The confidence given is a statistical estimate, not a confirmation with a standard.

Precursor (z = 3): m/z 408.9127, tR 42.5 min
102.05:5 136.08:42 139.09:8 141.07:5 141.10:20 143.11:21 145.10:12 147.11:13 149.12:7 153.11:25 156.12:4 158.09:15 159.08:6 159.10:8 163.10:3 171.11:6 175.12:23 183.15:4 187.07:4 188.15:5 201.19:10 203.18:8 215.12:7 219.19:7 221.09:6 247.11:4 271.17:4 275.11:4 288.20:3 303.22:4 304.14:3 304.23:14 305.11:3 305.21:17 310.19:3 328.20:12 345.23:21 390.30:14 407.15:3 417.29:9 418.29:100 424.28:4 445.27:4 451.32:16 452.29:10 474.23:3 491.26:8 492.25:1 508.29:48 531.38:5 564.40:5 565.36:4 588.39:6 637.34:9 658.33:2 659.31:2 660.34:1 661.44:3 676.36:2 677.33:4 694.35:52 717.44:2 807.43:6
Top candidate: (+304.21)-LIGEYGLR
How sure: 99%
Lower-ranked matches: none
PTMs: an iTRAQ 8-plex tag on the N-terminus; Theoretical neutral mass: 1223.7181 Da; Mass error: -1.5 ppm; Bond coverage: 7 of 7; Source protein: Small ribosomal subunit protein uS4 (RPS9, P46781); Location: 31-38; Protein's organism: Homo sapiens; Measured neutral mass: 1223.716 Da
Fragment annotation: 102.05 is immonium E, 136.08 is immonium Y, 158.09 is y1-NH3, 159.08 is int. GE-CO, 171.11 is int. IG, 175.12 is y1, 187.07 is int. GE, 221.09 is int. YG, 271.17 is y2-NH3, 288.20 is y2, 305.21 is cleaved tag, 328.20 is y3-NH3, 345.23 is y3, 390.30 is a1, 418.29 is b1, 491.26 is y4-NH3, 508.29 is y4, 531.38 is b2, 588.39 is b3, 637.34 is y5, 677.33 is y6-NH3, 694.35 is y6, 717.44 is b4, 807.43 is y7

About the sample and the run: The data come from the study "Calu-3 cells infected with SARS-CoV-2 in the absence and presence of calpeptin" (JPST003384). Sample: Homo sapiens. Conditions of this sample: strain: Calu-3; material: cells. Proteins were proteolysed with trypsin. Acquisition was done on TripleTOF 5600.